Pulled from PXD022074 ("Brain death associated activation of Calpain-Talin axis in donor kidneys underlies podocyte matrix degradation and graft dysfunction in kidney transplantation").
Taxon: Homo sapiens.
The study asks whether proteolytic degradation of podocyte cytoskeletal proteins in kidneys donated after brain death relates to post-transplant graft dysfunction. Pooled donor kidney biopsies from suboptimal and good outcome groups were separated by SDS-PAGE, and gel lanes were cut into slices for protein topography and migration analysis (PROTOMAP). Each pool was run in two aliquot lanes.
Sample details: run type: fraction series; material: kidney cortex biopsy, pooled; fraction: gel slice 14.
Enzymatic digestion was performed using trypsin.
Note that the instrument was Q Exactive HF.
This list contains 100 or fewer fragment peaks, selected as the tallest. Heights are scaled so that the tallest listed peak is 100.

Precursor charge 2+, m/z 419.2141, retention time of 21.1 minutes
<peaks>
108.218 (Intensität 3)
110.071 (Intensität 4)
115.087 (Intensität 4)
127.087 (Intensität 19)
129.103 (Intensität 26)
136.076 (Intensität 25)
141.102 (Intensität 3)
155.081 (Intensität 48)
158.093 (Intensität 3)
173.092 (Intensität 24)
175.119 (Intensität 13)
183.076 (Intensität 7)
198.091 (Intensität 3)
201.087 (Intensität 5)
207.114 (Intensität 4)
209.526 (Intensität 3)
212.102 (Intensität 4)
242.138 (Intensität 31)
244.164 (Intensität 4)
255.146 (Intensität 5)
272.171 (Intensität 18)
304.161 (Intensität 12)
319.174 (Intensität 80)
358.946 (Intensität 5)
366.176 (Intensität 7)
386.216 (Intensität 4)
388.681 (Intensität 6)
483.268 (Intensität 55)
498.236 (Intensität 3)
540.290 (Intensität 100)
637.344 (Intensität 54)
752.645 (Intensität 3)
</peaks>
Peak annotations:
| m/z | ion |
|---|---|
| 175.119 | y1 |
| 272.171 | y2 |
| 386.216 | y3 |
| 483.268 | y4 |
| 242.138 | y4^2 |
| 540.290 | y5 |
| 637.344 | y6 |
| 319.174 | y6^2 |
| 201.087 | b2 |
| 158.093 | y1-NH3 |
| 255.146 | y2-NH3 |
| 183.076 | b2-H2O |
| 173.092 | a2 |
| 127.087 | internal-PG-CO |
| 155.081 | internal-PG |
| 212.102 | internal-PN |
| 366.176 | internal-PGPN |
Proposed sequence: EAPGPNPR [99%]
Formula: C35H56N12O12
Monoisotopic mass: 836.4141 Da
Error: -0.5 ppm
Intensity explained: 82%
Bond coverage: 6 of 7
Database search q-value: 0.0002
Precursor neutral mass: 836.414 Da